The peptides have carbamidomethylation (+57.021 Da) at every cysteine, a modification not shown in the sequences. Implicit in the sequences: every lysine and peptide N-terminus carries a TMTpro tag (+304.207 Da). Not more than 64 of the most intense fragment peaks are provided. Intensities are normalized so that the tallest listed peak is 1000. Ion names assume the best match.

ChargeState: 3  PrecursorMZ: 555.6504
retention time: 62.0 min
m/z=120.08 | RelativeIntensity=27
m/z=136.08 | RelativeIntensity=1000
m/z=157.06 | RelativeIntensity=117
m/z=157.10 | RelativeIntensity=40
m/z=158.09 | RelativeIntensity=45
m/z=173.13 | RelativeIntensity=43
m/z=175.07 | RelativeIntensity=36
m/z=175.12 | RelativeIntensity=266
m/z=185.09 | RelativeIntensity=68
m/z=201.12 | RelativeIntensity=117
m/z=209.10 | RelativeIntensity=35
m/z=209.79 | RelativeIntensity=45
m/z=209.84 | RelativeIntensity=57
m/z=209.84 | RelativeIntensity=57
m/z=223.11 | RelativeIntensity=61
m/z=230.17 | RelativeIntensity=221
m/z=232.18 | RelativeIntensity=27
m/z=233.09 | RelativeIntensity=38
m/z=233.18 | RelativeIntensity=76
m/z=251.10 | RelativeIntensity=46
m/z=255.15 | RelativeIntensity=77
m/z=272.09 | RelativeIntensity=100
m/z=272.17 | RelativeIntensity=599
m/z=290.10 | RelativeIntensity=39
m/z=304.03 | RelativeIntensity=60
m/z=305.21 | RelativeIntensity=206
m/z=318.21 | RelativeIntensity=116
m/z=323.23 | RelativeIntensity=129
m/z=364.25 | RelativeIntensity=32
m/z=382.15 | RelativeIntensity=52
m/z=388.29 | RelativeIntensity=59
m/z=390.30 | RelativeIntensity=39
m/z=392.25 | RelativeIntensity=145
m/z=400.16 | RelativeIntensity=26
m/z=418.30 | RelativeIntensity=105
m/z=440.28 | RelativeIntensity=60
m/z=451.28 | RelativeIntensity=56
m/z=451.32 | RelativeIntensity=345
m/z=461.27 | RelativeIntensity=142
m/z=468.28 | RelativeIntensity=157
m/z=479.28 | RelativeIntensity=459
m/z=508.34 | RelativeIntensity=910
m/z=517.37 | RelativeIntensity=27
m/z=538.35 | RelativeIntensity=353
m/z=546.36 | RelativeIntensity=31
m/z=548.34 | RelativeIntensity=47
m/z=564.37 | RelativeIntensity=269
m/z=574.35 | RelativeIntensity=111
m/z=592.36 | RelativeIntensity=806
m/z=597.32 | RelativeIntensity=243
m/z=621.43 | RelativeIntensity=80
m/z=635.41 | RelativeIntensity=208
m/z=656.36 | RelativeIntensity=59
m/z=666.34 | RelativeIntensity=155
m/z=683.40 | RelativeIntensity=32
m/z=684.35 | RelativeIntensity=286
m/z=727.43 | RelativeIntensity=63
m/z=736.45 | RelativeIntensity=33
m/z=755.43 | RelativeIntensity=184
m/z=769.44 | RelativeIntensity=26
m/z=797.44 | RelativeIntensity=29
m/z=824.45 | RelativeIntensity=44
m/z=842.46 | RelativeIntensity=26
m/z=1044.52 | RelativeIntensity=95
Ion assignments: y1+ at 451.32 | y2+ at 508.34 | y3+ at 621.43 | y4+ at 736.45 | b1+ at 392.25 | b2+ at 479.28 | b3+ at 592.36 | b4+ at 755.43 | b5+ at 842.46 | b7+ at 1044.52 | b2-H2O+ at 461.27 | b3-H2O+ at 574.35 | b5-H2O+ at 824.45 | a1+ at 364.25 | a2+ at 451.28 | a3+ at 564.37 | a4+ at 727.43 | int. SS-H2O at 157.06 | int. SL-CO at 173.13 | int. SS at 175.07 | int. SL at 201.12 | int. YS-CO at 223.11 | int. YS-H2O at 233.09 | int. YS at 251.10 | int. SSD-H2O at 272.09 | int. SSD at 290.10 | imm(Y) at 136.08 | whole tag at 305.21
Match: SSLYSSDIGK
Estimated probability: 99%
Modified residues: only the fixed ones
Theoretical neutral mass: 1663.9278 Da
Matched intensity: 59%
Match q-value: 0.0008

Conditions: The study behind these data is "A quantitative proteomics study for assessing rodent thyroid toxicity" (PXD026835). Sampled organism(s): Rattus norvegicus. Male Wistar rats were fed the direct thyroid toxicant propylthiouracil or the indirect toxicant phenytoin at two doses for 2 or 4 weeks, or 4 weeks plus 2 weeks recovery, with vehicle-diet controls, to study thyroid toxicity by multi-omics. Liver and thyroid proteomes were measured in TMTpro 16-plex mixes, each combining treatment groups, controls and a pooled reference. The runs here are the two fractions of one liver TMT mix. Recorded for this sample: strain: Wistar (RjHan:WI), male; material: liver; fraction: 1. Protease: trypsin. Note that the data were acquired on Q Exactive HF with HCD fragmentation.